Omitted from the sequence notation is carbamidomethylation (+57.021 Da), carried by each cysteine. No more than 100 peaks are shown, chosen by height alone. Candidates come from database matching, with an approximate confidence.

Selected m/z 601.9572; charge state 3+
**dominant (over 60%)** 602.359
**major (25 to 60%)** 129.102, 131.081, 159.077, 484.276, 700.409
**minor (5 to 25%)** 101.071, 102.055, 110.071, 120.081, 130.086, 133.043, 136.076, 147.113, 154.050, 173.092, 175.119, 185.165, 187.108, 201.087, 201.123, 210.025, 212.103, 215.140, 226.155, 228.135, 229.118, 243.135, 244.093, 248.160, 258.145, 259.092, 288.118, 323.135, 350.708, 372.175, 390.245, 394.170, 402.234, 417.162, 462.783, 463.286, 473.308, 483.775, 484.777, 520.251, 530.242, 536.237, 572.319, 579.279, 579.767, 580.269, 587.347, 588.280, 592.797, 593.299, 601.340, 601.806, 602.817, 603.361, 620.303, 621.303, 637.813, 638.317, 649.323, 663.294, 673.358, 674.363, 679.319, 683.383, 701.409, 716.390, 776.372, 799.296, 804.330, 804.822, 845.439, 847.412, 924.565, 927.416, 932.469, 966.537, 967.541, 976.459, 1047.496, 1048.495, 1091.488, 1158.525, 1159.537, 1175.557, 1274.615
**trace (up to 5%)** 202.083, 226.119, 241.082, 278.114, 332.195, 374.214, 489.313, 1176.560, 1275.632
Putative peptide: no confident match
Observed mass: 1802.850 Da

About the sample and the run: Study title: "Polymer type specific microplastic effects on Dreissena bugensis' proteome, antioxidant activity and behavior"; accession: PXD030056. Sample origin: Dreissena rostriformis bugensis. The sample: material: digestive gland. Proteolysis was carried out with trypsin. Instrument | Q Exactive HF-X.